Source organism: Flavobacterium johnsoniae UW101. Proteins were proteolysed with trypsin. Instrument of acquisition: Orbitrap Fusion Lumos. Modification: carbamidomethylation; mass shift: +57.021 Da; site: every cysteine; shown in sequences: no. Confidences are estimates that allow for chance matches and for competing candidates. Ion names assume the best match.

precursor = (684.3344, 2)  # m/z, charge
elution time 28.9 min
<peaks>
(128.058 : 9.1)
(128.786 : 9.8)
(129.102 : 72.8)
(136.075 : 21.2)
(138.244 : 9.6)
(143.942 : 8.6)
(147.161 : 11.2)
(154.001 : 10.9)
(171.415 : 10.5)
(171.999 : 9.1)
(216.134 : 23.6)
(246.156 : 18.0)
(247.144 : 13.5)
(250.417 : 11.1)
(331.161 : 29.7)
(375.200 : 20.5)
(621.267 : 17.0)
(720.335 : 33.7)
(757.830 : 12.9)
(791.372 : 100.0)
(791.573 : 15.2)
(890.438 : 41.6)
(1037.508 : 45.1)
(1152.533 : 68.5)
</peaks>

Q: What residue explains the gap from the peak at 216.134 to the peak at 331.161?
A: The distance between the peaks is 115.027, which fits the residue mass of aspartate (D), 115.027.

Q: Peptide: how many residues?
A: The peptide has 12 residues.

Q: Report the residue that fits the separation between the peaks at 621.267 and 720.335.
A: A gap of 99.068 fits valine (V), residue mass 99.068.

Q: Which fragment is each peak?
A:
246.156 y2
375.200 y3
621.267 y5
720.335 y6
791.372 y7
890.438 y8
1037.508 y9
1152.533 y10
216.134 b2
331.161 b3
247.144 internal FV

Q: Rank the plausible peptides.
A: SKDFVAVMDEAR
Assignment confidence: 99%

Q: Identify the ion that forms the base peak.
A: The ion observed at m/z 791.372 is y7. It represents the last 7 residues (AVMDEAR), charge 1+.

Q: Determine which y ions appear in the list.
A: y2, y3, y5, y6, y7, y8, y9 and y10.

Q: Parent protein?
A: Phosphoserine aminotransferase (serC, A5FH28), residues 42 to 53.